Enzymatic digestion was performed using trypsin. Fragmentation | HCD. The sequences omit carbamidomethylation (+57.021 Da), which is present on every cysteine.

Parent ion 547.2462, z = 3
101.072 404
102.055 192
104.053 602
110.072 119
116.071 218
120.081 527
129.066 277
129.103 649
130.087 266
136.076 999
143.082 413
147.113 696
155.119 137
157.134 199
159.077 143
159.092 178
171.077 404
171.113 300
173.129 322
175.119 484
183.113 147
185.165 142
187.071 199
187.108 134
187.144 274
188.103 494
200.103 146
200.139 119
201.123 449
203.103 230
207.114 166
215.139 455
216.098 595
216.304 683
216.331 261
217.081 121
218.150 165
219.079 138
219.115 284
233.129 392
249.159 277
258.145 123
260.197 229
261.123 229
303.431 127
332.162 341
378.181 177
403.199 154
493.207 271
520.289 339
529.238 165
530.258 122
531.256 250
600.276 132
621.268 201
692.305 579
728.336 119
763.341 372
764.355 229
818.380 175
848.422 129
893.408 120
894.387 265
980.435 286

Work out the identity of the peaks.
y1+ +K: 147.113
y2+ +A: 218.150
y3+ +C: 378.181
y4+ +D: 493.207
y5+ +Q: 621.268
y6+ +A: 692.305
y7+ +A: 763.341
y8+ +M: 894.387
b2+ +NT: 216.098
y1-H2O+: 129.103
y1-NH3+: 130.087
y2-H2O+: 200.139
y2-NH3+: 201.123
b5-H2O+: 529.238
b6-H2O+: 600.276
b7-H2O+: 728.336
a2+: 188.103
internal-PYA: 332.162
internal-PYAA: 403.199
internal-PYAAQ: 531.256
immonium Q: 101.072
immonium M: 104.053
immonium Y: 136.076

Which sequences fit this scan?
NTPYAAQMAAQDCAK (99%)

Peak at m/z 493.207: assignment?
At m/z 493.207: y4+, corresponding to the last 4 residues (DCAK), charge 1+.

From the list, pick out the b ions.
b2.